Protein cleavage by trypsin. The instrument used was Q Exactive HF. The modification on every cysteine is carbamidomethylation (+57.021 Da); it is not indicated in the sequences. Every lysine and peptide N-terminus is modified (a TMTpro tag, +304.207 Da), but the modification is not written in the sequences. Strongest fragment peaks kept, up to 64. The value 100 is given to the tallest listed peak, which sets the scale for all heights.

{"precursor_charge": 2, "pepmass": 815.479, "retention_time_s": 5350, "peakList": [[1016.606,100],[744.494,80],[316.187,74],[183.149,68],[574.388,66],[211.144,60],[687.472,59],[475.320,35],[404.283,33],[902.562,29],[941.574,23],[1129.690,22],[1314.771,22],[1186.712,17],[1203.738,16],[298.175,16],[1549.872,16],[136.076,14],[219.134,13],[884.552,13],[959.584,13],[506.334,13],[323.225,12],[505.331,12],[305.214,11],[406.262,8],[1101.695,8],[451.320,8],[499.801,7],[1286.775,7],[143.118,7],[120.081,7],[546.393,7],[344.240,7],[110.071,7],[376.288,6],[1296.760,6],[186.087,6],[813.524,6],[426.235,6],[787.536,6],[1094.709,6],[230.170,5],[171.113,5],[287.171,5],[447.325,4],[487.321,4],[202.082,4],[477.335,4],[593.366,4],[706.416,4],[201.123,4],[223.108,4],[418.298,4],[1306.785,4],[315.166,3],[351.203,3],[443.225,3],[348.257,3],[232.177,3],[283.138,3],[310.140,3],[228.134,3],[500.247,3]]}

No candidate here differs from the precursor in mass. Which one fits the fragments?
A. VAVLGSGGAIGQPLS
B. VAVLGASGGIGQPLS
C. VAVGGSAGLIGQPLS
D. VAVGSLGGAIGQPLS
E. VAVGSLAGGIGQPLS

Answer: B

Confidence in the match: 0.99
Assigned peaks:
m/z 143.118: internal-AV-CO
m/z 171.113: internal-AV
m/z 183.149: internal-PL-CO
m/z 186.087: internal-GQ
m/z 201.123: y2-H2O
m/z 202.082: internal-SGG
m/z 211.144: internal-PL
m/z 219.134: y2
m/z 228.134: internal-GGI
m/z 283.138: internal-GQP
m/z 298.175: y3-H2O
m/z 305.214: cleaved tag
m/z 315.166: internal-SGGI
m/z 316.187: y3
m/z 376.288: a1
m/z 404.283: b1
m/z 426.235: y4-H2O
m/z 447.325: a2
m/z 475.320: b2
m/z 546.393: a3
m/z 574.388: b3
m/z 687.472: b4
m/z 744.494: b5
m/z 884.552: b7-H2O
m/z 902.562: b7
m/z 941.574: b8-H2O
m/z 959.584: b8
m/z 1016.606: b9
m/z 1101.695: a10
m/z 1129.690: b10
m/z 1186.712: b11
m/z 1286.775: a12
m/z 1296.760: b12-H2O
m/z 1314.771: b12